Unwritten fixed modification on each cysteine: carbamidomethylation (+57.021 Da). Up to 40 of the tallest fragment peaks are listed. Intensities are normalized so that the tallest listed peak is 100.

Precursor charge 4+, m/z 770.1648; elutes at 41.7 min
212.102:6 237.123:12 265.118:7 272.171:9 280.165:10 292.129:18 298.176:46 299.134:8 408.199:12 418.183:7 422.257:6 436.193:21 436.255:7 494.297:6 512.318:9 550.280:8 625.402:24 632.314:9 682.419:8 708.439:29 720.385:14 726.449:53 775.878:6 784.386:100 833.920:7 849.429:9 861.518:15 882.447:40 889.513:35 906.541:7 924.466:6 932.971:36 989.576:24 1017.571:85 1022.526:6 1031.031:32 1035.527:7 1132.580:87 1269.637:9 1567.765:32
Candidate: IREILTYQPVTPVPNSHPSVEGIFMPR 0.99
Elemental formula: C140H221N37O39S | Calculated monoisotopic mass: 3076.6168 Da | Mass error: +4.3 ppm | Explained intensity: 95% | Bonds covered: 16 of 26 | Organism: Roseburia intestinalis | Order not fixed by the main ion series: I1-I4, P9-V10, P14-S16, S19-V20, G22-I23, F24-M25, P26-R27
Fragment annotation:
212.102 6 int PN
237.123 12 int TY-CO
265.118 7 int TY
272.171 9 y2
280.165 10 int PVT-H2O
292.129 18 int YQ
298.176 46 int PVT
299.134 8 int PNS
408.199 12 unknown
418.183 7 unknown
422.257 6 unknown
436.193 21 int PNSH
436.255 7 b7-H2O++
494.297 6 int PVTPV
512.318 9 b4
550.280 8 y4
625.402 24 b5
632.314 9 int PVPNSH
682.419 8 unknown
708.439 29 b6-H2O
720.385 14 y6
726.449 53 b6
775.878 6 y14-NH3++
784.386 100 y14++
833.920 7 y15++
849.429 9 y7
861.518 15 a7
882.447 40 y16++
889.513 35 b7
906.541 7 unknown
924.466 6 y17-NH3++
932.971 36 y17++
989.576 24 a8
1017.571 85 b8
1022.526 6 y19-NH3++
1031.031 32 y19++
1035.527 7 y9
1132.580 87 y10
1269.637 9 y11
1567.765 32 y14

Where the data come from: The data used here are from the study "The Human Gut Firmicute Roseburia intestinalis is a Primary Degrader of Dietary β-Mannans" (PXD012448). Source species: Roseburia intestinalis L1-82. Conditions of this sample: strain: L1-82; genome: PRJNA30005; medium: YCFA with 0.5% glucose; time: mid-exponential phase. The proteins were cleaved with trypsin. The spectra come from Q Exactive, and fragmentation was by HCD.